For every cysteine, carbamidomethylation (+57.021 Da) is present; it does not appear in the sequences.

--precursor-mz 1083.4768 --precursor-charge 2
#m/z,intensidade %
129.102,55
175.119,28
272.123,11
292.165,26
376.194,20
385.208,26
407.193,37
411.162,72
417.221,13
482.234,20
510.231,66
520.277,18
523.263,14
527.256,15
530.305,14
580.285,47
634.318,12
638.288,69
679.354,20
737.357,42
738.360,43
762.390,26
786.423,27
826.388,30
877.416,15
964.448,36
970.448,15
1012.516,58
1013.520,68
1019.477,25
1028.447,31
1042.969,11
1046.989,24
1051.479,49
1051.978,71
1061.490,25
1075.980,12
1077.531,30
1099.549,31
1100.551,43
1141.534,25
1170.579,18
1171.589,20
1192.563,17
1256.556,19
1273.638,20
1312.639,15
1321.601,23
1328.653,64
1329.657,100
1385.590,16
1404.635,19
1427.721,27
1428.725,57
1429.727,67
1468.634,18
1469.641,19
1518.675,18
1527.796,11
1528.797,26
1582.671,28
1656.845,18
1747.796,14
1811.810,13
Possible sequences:
* YKDLNM[+15.9949]EDISDM[+15.9949]VGFSNR (very strong)
Elemental formula: C90H140N24O34S2; Theoretical neutral mass: 2164.9405 Da; Error: -0.7 ppm; Explained intensity: 34%; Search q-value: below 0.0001; Precursor neutral mass: 2164.939 Da
Fragment ions:
175.119 y1
376.194 y3
523.263 y4
580.285 y5
679.354 y6
826.388 y7
1028.447 y9
1141.534 y10
1256.556 y11
1385.590 y12
292.165 b2
407.193 b3
520.277 b4
634.318 b5
762.390 y7-CH4SO
877.416 y8-CH4SO
964.448 y9-CH4SO
1077.531 y10-CH4SO
1192.563 y11-CH4SO
1321.601 y12-CH4SO
1468.634 y13-CH4SO
1582.671 y14-CH4SO
1051.479 precursor-CH4SO^2
1051.978 precursor-CH4SO^2 isotope
1469.641 y13-CH4SO isotope

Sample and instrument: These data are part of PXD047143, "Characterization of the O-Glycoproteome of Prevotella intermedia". The sample was obtained from Prevotella intermedia ATCC 25611 = DSM 20706. Conditions of this sample: strain: ATCC 25611. Protein cleavage by trypsin. The instrument in this experiment was Orbitrap Fusion Lumos.